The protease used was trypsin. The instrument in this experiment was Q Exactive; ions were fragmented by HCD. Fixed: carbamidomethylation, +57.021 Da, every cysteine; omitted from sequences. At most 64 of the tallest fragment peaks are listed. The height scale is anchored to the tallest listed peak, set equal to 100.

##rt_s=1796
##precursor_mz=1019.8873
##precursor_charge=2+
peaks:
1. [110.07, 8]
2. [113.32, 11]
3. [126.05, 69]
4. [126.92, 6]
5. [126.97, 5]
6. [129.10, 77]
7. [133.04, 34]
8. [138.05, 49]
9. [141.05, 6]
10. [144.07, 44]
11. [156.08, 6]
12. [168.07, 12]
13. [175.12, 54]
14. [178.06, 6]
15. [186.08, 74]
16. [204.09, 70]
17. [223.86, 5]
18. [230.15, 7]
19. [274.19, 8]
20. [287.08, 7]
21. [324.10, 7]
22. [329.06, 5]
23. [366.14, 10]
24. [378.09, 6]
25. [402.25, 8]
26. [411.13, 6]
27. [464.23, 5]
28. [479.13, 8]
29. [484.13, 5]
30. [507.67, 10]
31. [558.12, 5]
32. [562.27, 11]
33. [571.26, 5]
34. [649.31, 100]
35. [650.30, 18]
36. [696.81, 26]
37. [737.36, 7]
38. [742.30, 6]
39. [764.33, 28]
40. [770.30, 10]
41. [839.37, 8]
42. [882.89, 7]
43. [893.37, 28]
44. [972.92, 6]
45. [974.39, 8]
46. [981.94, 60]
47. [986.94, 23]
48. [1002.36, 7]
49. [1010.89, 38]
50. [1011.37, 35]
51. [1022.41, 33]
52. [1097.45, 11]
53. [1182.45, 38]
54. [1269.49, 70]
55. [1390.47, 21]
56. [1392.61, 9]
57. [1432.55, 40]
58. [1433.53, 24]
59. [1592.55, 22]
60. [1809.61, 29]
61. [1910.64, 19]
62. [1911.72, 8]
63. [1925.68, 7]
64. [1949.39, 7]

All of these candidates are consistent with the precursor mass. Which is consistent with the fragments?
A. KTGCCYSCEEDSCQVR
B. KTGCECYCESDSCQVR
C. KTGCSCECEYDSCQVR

A, sequence KTGCCYSCEEDSCQVR. The matched b and y ions number 16 for A, 10 for B and 10 for C.

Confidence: firm
Fragment annotation:
y5 649.31
y10 1269.49
y1 175.12
y11 1432.55
parent-H2O++ 1010.89
y9 1182.45
parent-NH3++ 1011.37
immonium C(cam) 133.04
y8 1022.41
y14 1809.61
y7 893.37
y6 764.33
y12 1592.55
b11 1390.47
y4 562.27
b6 770.30
y2 274.19
y3 402.25
internal CY 324.10
b2 230.15
internal GCC 378.09
a6 742.30
internal CYS 411.13